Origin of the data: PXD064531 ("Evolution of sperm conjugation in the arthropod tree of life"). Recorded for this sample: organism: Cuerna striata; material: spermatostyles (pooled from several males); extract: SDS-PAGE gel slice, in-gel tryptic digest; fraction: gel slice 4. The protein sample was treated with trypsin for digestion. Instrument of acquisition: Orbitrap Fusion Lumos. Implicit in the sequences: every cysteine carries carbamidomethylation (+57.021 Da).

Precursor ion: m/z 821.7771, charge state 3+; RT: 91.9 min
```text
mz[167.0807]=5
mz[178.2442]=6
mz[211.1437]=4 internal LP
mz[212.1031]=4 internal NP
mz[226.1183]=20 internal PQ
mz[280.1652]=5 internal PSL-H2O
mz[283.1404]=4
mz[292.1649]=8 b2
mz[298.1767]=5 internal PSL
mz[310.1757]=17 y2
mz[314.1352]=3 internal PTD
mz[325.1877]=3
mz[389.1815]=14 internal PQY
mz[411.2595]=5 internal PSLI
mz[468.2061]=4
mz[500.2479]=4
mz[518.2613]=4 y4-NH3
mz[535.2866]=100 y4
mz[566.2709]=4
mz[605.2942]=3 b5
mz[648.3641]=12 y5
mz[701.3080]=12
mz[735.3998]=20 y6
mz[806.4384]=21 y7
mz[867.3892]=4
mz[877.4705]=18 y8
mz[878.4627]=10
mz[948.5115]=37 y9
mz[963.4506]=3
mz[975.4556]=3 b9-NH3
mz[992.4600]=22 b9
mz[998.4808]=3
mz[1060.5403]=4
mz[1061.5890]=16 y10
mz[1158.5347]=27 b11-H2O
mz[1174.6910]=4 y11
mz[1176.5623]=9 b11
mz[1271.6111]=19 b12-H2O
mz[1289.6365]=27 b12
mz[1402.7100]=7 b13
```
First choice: YKPTDATTNPSLILAAASLPQYK (confidence 99%)
Formula: C112H179N27O35
Cleavages seen: 13 of 22
Measured neutral mass: 2462.309 Da
Order taken from the database: Y1-K2, P3-D5, A6-N9, P10-S11, P20-Q21, Y22-K23